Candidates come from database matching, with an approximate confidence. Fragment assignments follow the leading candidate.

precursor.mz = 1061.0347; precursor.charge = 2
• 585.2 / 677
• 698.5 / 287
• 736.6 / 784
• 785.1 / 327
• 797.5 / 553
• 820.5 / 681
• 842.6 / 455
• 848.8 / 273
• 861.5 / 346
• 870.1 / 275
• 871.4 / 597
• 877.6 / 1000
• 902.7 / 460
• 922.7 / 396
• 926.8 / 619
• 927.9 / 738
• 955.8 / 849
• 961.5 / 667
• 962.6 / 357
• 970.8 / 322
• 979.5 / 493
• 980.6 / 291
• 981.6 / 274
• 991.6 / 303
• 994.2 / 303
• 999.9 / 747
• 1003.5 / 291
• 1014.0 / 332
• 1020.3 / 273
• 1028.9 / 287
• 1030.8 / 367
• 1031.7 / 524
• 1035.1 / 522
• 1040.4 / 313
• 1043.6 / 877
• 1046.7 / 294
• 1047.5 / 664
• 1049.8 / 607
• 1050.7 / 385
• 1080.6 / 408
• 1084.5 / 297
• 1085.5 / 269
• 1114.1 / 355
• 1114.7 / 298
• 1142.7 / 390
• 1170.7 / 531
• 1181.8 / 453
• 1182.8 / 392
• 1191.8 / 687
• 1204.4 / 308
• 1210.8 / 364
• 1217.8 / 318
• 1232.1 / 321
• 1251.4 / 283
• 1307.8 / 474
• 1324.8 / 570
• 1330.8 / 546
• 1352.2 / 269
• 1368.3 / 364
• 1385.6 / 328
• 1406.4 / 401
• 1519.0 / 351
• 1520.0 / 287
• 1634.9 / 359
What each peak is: 585.2 = b5, 698.5 = b6, 736.6 = y6, 797.5 = b7, 922.7 = y8, 979.5 = y9, 980.6 = y9 M+1, 1080.6 = y10, 1142.7 = b10, 1324.8 = y12, 1385.6 = b13
Proposed peptide: [Carbamyl]-SLLIDIVDETGSVSEEMLK
Certainty: very low, 35%
Other candidates: something unlisted (medium, 65%)

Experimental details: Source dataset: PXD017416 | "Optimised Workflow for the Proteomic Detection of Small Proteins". The sample was obtained from Bacillus subtilis subsp. subtilis str. 168. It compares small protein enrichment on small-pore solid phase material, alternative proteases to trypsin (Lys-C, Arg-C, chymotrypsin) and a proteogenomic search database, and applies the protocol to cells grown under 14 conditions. The sample: strain: 168 trp+; material: cells; extract: Lys-C digest; method: LTQ Orbitrap Elite, CID. Digestion of the proteins employed trypsin. Spectra were acquired by CID fragmentation. Fragment masses are of low resolution, good to about 0.5 m/z.